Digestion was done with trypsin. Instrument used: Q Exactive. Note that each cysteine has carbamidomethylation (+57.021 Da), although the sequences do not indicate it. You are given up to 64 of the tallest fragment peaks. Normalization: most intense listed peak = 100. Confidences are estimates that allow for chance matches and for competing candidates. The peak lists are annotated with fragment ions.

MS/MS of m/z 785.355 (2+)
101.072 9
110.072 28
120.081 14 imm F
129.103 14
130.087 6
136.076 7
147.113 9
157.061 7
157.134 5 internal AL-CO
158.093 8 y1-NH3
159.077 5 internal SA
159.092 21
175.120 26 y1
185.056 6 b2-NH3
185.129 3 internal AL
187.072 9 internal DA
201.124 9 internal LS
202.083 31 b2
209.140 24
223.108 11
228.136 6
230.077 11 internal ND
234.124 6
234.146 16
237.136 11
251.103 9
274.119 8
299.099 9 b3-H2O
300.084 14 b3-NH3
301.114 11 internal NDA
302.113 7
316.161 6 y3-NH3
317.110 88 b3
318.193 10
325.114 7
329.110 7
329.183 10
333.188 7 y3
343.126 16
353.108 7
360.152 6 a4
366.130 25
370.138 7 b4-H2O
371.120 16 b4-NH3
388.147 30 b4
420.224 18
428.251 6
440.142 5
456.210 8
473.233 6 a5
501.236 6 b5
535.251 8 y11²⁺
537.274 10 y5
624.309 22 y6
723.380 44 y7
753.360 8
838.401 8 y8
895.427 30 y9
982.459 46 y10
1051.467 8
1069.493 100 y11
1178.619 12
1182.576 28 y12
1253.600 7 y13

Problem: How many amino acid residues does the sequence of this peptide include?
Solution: Residues: 16.

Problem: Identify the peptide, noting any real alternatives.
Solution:
- SNDALSSGDVSGFSAR: probable